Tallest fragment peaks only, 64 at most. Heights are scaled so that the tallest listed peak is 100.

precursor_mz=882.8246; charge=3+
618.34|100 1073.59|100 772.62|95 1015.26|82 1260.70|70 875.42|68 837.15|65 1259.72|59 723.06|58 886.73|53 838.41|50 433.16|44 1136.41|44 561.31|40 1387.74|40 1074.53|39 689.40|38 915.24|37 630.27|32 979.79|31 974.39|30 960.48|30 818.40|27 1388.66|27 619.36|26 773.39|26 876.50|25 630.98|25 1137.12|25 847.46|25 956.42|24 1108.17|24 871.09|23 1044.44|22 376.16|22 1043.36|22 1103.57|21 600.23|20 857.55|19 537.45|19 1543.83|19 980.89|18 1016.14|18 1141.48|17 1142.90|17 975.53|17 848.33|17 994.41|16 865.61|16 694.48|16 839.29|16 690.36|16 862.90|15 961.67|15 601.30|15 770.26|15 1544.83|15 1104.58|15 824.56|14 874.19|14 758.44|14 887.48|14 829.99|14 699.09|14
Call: (+229.16)-TSTASGLLLWQGVEVGEAGQGK(+229.16) - 99%
PTMs: a TMT 6/10/11-plex tag on the N-terminus and a TMT 6/10/11-plex tag on K22
Chemical formula: C111[13C]8H194N28[15N]2O37
Theoretical neutral mass: 2645.4430 Da
Precursor mass error: +3.4 ppm
Protein match: Basement membrane-specific heparan sulfate proteoglycan core protein (HSPG2, P98160)
Residues: 4236-4257
Protein's organism: Homo sapiens
Residues whose order the peaks leave open: T1-L7, W10-Q11
Interpreted peaks: 618.34 is y4, 1073.59 is b9, 772.62 is b13²⁺, 1015.26 is b18²⁺, 875.42 is y7, 837.15 is b14²⁺, 1259.72 is b10 or y11, 723.06 is b12²⁺, 886.73 is b15²⁺, 433.16 is y2, 1136.41 is b21²⁺, 561.31 is y3, 1387.74 is b11 or y12, 1074.53 is b9 13C, 689.40 is y5, 915.24 is b16²⁺, 630.27 is y11²⁺, 979.79 is b17²⁺, 974.39 is y8, 960.48 is b8, 818.40 is y6, 619.36 is y4 13C, 876.50 is y7 13C, 847.46 is b7, 376.16 is y1, 1043.36 is b19²⁺, 1103.57 is y9, 600.23 is y4-H2O, 537.45 is b9²⁺, 1543.83 is b13, 975.53 is y8 13C, 848.33 is b7 13C, 694.48 is y12²⁺ or b11²⁺, 690.36 is y5 13C, 961.67 is b8 13C, 1544.83 is b13 13C, 1104.58 is y9 13C

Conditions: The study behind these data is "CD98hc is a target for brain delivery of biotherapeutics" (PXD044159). The sample comes from Homo sapiens. Proteins were digested with trypsin. The peptide ions were fragmented by CID; the mass spectrometer was Orbitrap Fusion. Fragment m/z values are accurate only to about 0.5.